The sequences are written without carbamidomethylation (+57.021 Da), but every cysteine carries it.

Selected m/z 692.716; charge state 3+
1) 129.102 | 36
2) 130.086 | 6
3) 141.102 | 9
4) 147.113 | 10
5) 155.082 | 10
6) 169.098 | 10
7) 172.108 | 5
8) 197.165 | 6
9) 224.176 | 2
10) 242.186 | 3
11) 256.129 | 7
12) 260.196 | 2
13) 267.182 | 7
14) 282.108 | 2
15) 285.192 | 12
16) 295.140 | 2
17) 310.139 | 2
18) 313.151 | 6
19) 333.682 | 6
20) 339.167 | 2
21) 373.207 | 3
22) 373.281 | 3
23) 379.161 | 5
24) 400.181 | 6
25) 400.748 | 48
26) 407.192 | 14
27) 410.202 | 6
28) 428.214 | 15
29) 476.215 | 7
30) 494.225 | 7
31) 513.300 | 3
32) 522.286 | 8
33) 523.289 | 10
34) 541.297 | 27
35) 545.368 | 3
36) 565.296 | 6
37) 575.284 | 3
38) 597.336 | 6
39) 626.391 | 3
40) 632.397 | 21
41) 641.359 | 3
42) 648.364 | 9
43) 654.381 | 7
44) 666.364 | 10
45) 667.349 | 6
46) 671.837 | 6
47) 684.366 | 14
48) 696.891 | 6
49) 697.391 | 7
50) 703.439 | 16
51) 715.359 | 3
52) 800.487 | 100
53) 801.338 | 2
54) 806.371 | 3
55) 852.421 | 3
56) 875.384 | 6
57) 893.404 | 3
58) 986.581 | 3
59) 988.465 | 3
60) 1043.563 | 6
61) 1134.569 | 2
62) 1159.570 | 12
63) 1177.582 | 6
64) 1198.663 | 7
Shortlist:
1. [+43.0058]-KLPSQSPPPDSVPASTALIK, 90%
Elemental formula: C92H154N24O30
Theoretical neutral mass: 2075.1263 Da
Bonds covered: 15 of 19
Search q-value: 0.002
Marked peaks: y1-H2O 129.102, y1-NH3 130.086, PA-CO internal 141.102, y1 147.113, PA internal 169.098, b1 172.108, y2-H2O 242.186, PAS internal 256.129, y2 260.196, b2-H2O 267.182, b2 285.192, PSQ-H2O internal 295.140, PPD internal 310.139, PSQ internal 313.151, b6-H2O^2 333.682, STAL internal 373.207, y3 373.281, PSQS internal 400.181, y8^2 400.748, PPPD internal 407.192, QSPP internal 410.202, PASTA internal 428.214, PPPDS internal 494.225, PASTAL internal 541.297, y5 545.368, b5 597.336, y6 632.397, y13^2 648.364, b6-H2O 666.364, b6 684.366, y14^2 696.891, y14^2 isotope 697.391, y7 703.439, y8 800.487, y10 986.581, b11-H2O 1159.570, b11 1177.582, y12 1198.663

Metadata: Proteins were subjected to digestion with trypsin. Data were collected on Q Exactive.